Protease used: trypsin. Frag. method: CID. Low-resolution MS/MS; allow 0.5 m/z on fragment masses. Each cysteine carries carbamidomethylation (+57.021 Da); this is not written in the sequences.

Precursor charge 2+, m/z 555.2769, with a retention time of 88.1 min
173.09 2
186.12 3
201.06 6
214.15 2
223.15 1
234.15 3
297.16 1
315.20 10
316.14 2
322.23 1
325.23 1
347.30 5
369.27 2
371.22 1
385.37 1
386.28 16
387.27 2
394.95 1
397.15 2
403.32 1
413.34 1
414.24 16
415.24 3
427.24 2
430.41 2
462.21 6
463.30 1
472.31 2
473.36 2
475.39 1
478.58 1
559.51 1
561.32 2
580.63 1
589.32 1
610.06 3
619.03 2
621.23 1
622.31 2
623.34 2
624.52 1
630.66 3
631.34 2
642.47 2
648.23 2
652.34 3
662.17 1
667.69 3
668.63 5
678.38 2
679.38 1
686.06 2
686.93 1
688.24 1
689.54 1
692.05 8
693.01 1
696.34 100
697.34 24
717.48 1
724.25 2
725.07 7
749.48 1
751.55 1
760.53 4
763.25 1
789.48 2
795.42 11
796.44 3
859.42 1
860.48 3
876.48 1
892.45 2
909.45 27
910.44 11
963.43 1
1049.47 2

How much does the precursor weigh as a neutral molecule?
In daltons, 1108.539, from (m/z − 1.00728) × 2.

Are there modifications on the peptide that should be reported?
Negative.

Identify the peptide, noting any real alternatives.
AENVFSDLSK, very high, 99%

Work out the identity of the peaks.
y2 (234.15), y3 (347.30), y4 (462.21), y6 (696.34), y7 (795.42), y8 (909.45), b2 (201.06), b3 (315.20), b4 (414.24), b6 (648.23), y8-NH3 (892.45), a2 (173.09), a4 (386.28), b4 isotope (415.24), y4 isotope (463.30), y6 isotope (697.34), y7 isotope (796.44), y8 isotope (910.44)

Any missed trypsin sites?
There are none.

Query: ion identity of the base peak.
The ion at m/z 696.34 is y6, corresponding to the last 6 residues (FSDLSK), charge 1+.